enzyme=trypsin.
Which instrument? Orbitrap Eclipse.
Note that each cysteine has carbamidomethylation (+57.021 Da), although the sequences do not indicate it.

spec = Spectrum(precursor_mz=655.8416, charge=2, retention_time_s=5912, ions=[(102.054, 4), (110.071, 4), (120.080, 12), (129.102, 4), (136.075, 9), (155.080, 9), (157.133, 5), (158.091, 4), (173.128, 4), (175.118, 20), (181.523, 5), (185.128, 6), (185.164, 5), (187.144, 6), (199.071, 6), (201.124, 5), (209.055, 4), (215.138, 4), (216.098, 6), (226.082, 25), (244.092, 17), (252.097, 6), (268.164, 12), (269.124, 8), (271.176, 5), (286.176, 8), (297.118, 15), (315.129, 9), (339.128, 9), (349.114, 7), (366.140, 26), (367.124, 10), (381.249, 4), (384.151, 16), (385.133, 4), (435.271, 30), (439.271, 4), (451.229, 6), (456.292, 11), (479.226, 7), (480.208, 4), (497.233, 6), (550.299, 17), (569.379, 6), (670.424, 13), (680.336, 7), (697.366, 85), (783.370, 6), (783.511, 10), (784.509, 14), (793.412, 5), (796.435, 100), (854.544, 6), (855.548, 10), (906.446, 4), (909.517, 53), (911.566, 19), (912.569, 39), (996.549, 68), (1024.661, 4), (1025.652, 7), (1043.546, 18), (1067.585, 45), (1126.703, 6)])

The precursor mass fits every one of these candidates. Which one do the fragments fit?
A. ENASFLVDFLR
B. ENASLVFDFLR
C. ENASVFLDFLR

B = ENASLVFDFLR. The number of matched b and y ions is 8 for A, 10 for B and 8 for C.

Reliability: 99%
Fragment matches: 102.054: a1 | 120.080: Imm-F | 158.091: y1-17 | 173.128: int SL-28 | 175.118: y1 | 201.124: int SL | 216.098: a2 | 226.082: b2-18 | 244.092: b2 | 271.176: y2-17 | 297.118: b3-18 | 315.129: b3 | 384.151: b4-18 | 385.133: b4-17 | 435.271: y3 | 497.233: b5-18 | 550.299: y4 | 680.336: y5-17 | 697.366: y5 | 796.435: y6 | 909.517: y7 | 996.549: y8 | 1067.585: y9